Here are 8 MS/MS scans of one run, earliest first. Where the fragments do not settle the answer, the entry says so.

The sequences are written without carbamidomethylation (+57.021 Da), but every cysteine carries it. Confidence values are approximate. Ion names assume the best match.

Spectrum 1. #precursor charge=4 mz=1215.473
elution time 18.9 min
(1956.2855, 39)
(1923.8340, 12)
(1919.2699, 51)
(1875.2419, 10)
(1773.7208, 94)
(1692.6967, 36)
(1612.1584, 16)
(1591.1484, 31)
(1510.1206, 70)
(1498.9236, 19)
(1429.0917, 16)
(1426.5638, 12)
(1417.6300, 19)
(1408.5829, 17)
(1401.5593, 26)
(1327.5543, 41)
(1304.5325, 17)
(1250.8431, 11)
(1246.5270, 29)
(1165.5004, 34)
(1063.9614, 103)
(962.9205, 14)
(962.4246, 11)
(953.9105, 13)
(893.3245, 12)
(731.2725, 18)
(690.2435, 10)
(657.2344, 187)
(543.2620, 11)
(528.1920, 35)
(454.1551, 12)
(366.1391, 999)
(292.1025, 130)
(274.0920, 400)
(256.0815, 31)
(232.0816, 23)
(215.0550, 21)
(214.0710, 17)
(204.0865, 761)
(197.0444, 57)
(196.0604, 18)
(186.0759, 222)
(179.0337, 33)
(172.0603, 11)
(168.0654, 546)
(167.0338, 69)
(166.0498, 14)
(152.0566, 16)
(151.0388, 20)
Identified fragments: no assignments
Peptide candidates: no reliable match

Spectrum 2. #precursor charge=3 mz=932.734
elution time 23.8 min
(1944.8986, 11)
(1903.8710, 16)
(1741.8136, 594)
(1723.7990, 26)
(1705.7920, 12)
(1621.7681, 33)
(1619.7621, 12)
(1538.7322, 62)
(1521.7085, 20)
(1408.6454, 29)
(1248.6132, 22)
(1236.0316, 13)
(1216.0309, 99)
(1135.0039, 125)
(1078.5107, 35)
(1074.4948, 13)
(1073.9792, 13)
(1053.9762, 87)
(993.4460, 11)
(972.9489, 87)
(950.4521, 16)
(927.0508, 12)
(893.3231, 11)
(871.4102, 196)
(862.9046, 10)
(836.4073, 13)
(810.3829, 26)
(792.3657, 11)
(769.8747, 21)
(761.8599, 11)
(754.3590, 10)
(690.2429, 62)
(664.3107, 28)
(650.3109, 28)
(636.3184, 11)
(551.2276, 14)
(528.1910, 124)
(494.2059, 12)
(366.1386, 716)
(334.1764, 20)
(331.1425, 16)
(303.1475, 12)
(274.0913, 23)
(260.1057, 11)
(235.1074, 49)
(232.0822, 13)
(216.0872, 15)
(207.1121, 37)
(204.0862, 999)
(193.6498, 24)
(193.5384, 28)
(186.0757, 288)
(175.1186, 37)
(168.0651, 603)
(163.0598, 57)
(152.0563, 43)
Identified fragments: 175.1186 -> y1 +R | 235.1074 -> b2 +AY | 334.1764 -> b3 +V | 494.2059 -> b4 +C | 551.2276 -> b5 +G | 664.3107 -> b6 +I | 792.3657 -> b7 +Q | 993.4460 -> b9 +NS | 1074.4948 -> b10-H2O | 207.1121 -> a2 | 636.3184 -> a6 | 168.0651 -> HexNAc-2H2O | 186.0757 -> HexNAc-H2O | 204.0862 -> HexNAc | 366.1386 -> HexHexNAc | 528.1910 -> Hex2HexNAc | 769.8747 -> Y0^2 | 871.4102 -> Y1^2 | 972.9489 -> Y2^2 | 1053.9762 -> Y3^2 | 1135.0039 -> Y4^2 | 1216.0309 -> Y5^2 | 1538.7322 -> Y0 | 1741.8136 -> Y1 | 1944.8986 -> Y2 | 260.1057 -> int. VC | 331.1425 -> int. CGI
Peptide candidates:
  AYVCGIQNSVSAN[+1257.4494]R	90%
Modifications: an N-glycan of composition HexNAc3Hex4 on N13

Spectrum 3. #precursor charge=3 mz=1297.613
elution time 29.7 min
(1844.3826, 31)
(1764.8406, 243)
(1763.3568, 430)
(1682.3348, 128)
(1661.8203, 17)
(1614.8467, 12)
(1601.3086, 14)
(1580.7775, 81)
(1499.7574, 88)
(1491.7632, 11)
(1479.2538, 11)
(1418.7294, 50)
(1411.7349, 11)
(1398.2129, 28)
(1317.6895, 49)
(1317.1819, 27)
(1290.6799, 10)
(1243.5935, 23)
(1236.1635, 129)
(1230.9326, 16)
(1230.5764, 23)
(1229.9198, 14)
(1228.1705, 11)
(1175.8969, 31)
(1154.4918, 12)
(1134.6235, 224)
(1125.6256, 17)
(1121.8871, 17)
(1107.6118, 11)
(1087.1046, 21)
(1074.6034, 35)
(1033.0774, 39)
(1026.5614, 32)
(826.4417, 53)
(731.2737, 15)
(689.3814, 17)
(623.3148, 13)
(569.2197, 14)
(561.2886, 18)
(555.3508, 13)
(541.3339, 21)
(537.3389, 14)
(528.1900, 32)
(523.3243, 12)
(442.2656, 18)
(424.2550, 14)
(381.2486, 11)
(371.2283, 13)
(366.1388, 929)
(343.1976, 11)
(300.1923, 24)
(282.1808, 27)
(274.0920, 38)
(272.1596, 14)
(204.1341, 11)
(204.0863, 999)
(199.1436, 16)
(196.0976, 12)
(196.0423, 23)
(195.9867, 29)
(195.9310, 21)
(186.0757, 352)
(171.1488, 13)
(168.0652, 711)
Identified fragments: 204.1341 -> y2 +GK | 561.2886 -> y5 +DEI | 689.3814 -> y6 +K | 826.4417 -> y7 +H | 1026.5614 -> y9 +SI | 199.1436 -> b2 +VV | 300.1923 -> b3 +T | 541.3339 -> b6 +VAA | 282.1808 -> b3-H2O | 381.2486 -> b4-H2O | 523.3243 -> b6-H2O | 171.1488 -> a2 | 168.0652 -> HexNAc-2H2O | 186.0757 -> HexNAc-H2O | 204.0863 -> HexNAc | 366.1388 -> HexHexNAc | 528.1900 -> Hex2HexNAc | 1033.0774 -> Y0^2 | 1134.6235 -> Y1^2 | 1236.1635 -> Y2^2 | 1317.1819 -> Y3^2 | 1398.2129 -> Y4^2 | 1479.2538 -> Y5^2 | 272.1596 -> int. TVA | 343.1976 -> int. TVAA | 371.2283 -> int. VTVA | 1317.6895 -> Y3^2 13C
Peptide candidates:
  VVTVAALGTNISIHKDEIGK carrying about 1826 Da of N-glycan of unsettled composition	90%

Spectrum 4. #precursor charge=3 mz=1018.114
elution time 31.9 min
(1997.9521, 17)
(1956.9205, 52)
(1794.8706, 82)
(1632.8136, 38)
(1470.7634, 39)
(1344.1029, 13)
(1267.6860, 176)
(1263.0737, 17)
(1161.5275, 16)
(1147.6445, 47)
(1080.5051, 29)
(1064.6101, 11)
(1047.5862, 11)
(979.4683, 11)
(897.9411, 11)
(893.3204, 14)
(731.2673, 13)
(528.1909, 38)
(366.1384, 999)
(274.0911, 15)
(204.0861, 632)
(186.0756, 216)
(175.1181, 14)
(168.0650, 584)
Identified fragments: no assignments
Peptide candidates: no reliable match

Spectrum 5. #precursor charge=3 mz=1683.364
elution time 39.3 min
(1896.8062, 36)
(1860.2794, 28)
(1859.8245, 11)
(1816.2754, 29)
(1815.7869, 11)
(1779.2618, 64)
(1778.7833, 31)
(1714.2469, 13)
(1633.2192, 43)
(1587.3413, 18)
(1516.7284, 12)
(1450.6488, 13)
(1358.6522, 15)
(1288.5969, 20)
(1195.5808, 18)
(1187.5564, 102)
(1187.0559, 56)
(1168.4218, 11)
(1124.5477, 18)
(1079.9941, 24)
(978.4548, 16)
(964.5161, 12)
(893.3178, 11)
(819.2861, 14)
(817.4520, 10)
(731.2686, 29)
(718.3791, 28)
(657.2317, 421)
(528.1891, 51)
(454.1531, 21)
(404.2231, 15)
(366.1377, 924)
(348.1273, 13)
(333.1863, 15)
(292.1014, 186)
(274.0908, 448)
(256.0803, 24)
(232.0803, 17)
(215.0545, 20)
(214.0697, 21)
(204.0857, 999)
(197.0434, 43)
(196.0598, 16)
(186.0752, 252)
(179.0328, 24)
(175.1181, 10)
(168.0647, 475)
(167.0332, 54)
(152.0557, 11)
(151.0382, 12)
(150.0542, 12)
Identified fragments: 175.1181 -> y1 +R | 333.1863 -> y3 +TG | 404.2231 -> y4 +A | 718.3791 -> y7 +SNL | 817.4520 -> y8 +V | 964.5161 -> y9 +F | 1124.5477 -> y10 +C | 1195.5808 -> y11 +A | 1358.6522 -> y12 +Y | 1516.7284 -> y14 +GT | 978.4548 -> y18^2 | 168.0647 -> HexNAc-2H2O | 186.0752 -> HexNAc-H2O | 204.0857 -> HexNAc | 274.0908 -> NeuAc-H2O | 292.1014 -> NeuAc | 366.1377 -> HexHexNAc | 528.1891 -> Hex2HexNAc | 657.2317 -> HexHexNAcNeuAc | 1187.0559 -> Y1^2 | 1288.5969 -> Y2^2 | 1450.6488 -> Y4^2 | 1187.5564 -> Y1^2 13C
Peptide candidates:
  ITPNNNGTYACFVSNLATGR carrying about 2878 Da of N-glycan of unsettled composition	90%

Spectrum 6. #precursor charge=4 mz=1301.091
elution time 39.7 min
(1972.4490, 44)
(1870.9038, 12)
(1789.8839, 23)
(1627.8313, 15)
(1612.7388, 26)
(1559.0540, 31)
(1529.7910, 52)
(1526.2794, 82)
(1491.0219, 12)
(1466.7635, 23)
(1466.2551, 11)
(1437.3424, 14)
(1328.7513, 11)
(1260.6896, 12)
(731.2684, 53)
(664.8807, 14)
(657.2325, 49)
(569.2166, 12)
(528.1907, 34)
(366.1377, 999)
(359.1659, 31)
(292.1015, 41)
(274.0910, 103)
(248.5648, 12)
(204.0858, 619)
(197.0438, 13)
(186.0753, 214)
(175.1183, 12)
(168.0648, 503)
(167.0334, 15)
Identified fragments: no assignments
Peptide candidates: unidentified

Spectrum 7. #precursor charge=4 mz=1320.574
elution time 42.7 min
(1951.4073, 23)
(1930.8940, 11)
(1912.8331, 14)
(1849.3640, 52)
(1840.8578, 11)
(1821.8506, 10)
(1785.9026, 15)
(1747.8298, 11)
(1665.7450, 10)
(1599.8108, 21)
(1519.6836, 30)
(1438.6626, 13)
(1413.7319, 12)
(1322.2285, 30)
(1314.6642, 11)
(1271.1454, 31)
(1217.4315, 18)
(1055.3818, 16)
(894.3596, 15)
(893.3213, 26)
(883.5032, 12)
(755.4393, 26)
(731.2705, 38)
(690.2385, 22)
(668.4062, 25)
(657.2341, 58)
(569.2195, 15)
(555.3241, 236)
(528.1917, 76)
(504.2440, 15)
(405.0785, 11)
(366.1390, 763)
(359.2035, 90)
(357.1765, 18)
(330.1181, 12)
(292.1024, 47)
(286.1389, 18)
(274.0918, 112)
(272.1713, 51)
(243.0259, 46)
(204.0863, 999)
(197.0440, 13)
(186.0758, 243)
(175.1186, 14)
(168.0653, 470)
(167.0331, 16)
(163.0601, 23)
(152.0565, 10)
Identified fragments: 175.1186 -> y1 +R | 272.1713 -> y2 +P | 359.2035 -> y3 +S | 555.3241 -> y5 +PV | 668.4062 -> y6 +L | 755.4393 -> y7 +S | 883.5032 -> y8 +Q | 286.1389 -> b3 +DAV | 357.1765 -> b4 +A | 504.2440 -> b5 +F | 894.3596 -> b8 +TCE | 1912.8331 -> b17 | 168.0653 -> HexNAc-2H2O | 186.0758 -> HexNAc-H2O | 204.0863 -> HexNAc | 366.1390 -> HexHexNAc | 528.1917 -> Hex2HexNAc | 1747.8298 -> Y0^2 | 1849.3640 -> Y1^2
Peptide candidates:
  DAVAFTCEPETQDATYLWWVNNQSLPVSPR with an N-glycan of about 1785 Da, composition not settled	90%

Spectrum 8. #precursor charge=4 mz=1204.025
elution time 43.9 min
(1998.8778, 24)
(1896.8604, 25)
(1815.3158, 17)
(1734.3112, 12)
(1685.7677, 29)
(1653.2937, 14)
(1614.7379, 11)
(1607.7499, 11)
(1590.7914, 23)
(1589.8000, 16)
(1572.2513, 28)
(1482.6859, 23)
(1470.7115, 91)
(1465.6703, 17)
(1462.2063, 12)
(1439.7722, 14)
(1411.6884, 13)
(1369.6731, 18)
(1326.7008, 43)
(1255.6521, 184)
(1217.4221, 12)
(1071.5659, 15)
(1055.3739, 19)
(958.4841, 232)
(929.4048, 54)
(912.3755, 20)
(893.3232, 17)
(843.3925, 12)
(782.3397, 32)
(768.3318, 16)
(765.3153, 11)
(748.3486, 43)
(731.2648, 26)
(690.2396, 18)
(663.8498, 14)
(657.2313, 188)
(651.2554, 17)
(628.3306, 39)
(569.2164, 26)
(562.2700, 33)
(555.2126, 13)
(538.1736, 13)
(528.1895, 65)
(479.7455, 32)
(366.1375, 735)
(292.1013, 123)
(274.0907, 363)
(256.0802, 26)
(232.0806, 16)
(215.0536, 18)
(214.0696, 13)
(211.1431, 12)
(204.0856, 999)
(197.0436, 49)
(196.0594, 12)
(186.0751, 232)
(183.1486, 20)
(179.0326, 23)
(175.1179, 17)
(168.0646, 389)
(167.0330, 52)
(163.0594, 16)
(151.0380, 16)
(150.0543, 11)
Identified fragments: 175.1179 -> y1 +R | 562.2700 -> y5 | 748.3486 -> y6 +W | 958.4841 -> y8 +PI | 479.7455 -> y8^2 | 1071.5659 -> y9 +I | 1255.6521 -> y11 +PS | 628.3306 -> y11^2 | 663.8498 -> y12^2 +A | 1439.7722 -> y13 +L | 555.2126 -> b5 | 782.3397 -> b7 +QV | 929.4048 -> b8 +F | 1482.6859 -> b14 | 765.3153 -> b7-NH3 | 912.3755 -> b8-NH3 | 1465.6703 -> b14-NH3 | 168.0646 -> HexNAc-2H2O | 186.0751 -> HexNAc-H2O | 204.0856 -> HexNAc | 274.0907 -> NeuAc-H2O | 292.1013 -> NeuAc | 366.1375 -> HexHexNAc | 528.1895 -> Hex2HexNAc | 657.2313 -> HexHexNAcNeuAc | 1470.7115 -> Y1^2 | 1572.2513 -> Y2^2 | 1734.3112 -> Y4^2 | 1815.3158 -> Y5^2 | 183.1486 -> int. IP-CO | 211.1431 -> int. IP
Peptide candidates:
  NPNNDQVFPN[+2075.7299]GTLAPSIPIWGGSWR	90%
Modifications: an N-glycan of composition HexNAc4Hex6NeuAc1 on N10

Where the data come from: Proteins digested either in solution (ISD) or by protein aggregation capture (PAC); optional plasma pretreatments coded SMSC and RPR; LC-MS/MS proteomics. Enzyme: trypsin. Note that fragmentation was by HCD.